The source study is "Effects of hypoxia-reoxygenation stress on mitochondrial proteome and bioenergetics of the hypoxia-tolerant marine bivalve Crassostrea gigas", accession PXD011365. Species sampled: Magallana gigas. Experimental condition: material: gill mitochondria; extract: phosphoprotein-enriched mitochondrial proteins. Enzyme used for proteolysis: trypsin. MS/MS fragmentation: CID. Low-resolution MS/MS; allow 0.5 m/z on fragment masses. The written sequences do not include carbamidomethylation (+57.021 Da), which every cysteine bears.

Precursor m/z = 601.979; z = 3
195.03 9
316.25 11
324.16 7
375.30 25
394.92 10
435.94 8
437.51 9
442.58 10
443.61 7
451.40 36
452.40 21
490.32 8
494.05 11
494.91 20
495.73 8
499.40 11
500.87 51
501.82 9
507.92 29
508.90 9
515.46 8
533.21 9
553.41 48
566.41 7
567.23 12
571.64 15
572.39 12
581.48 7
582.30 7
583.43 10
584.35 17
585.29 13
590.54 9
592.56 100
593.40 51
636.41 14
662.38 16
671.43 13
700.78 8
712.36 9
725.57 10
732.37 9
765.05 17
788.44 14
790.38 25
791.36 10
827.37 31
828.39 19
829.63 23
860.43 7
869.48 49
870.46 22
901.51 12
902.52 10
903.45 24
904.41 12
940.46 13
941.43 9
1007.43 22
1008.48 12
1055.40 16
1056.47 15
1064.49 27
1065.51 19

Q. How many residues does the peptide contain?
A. Number of residues: 14.

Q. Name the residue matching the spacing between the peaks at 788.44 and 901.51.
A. Gap: 113.07 | Match: leucine or isoleucine (L/I) | Residue mass: 113.08

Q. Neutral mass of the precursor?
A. M = (m/z − 1.00728) × 3 = 1802.915 Da.

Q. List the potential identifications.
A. FRENQLILQEEQEK (high)

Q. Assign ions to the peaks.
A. 533.21 (y4); 662.38 (y5); 790.38 (y6); 903.45 (y7); 553.41 (y13^3); 788.44 (b6); 394.92 (b6^2); 901.51 (b7); 451.40 (b7^2); 507.92 (b8^2); 636.41 (b10^2); 700.78 (b11^2); 765.05 (b12^2); 829.63 (b13^2); 791.36 (y6 iso1); 904.41 (y7 iso1)